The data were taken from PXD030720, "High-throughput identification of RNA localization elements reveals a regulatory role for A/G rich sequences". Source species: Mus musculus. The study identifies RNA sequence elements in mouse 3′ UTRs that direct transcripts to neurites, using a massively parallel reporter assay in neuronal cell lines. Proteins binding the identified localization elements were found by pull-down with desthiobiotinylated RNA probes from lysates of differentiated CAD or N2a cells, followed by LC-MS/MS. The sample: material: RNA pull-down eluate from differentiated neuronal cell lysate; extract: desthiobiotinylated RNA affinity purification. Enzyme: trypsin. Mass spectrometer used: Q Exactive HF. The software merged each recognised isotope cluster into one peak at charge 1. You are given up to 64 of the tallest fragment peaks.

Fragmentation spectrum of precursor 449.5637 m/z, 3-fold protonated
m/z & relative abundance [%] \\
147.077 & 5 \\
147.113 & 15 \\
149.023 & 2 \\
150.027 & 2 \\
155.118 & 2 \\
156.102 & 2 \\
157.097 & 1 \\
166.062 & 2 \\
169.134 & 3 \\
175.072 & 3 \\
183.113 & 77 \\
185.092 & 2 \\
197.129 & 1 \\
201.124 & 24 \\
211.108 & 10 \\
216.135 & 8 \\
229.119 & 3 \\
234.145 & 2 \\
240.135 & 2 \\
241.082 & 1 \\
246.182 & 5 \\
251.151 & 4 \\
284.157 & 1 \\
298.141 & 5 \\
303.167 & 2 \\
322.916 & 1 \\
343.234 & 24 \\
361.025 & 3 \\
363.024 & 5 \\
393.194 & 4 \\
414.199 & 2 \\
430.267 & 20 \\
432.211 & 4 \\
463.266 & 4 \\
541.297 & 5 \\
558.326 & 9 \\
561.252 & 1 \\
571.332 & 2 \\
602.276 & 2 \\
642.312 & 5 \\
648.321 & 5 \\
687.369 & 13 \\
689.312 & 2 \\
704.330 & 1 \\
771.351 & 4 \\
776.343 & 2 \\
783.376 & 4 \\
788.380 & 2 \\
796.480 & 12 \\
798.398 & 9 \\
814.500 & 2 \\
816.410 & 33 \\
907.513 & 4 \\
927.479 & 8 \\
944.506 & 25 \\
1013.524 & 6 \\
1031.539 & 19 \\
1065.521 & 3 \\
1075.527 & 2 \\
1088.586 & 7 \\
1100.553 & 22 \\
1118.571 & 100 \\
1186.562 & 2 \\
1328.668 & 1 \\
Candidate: EVSSKEEQSPVK
Confidence in the match: 0.99
Modifications: none
Formula: C56H95N15O23
Error: -2.4 ppm
Backbone bonds with an ion: 10 of 11
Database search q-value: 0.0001
Observed mass: 1345.669 Da
Residues whose order the peaks leave open: E1-V2
Fragment ions: y1 = 147.113; y2 = 246.182; y3 = 343.234; y4 = 430.267; y5 = 558.326; y6 = 687.369; y7 = 816.410; y8 = 944.506; y9 = 1031.539; y10 = 1118.571; b2 = 229.119; y5-NH3 = 541.297; y7-H2O = 798.398; y8-NH3 = 927.479; y9-H2O = 1013.524; y10-H2O = 1100.553; b2-H2O = 211.108; b3-H2O = 298.141; b6-H2O = 642.312; b7-H2O = 771.351; a2 = 201.124; internal SS-CO = 147.077; internal SP-CO = 157.097; internal PV-CO = 169.134; internal SS = 175.072; internal SP = 185.092; internal PV = 197.129; internal SK = 216.135; internal SSK = 303.167; internal SSKE = 432.211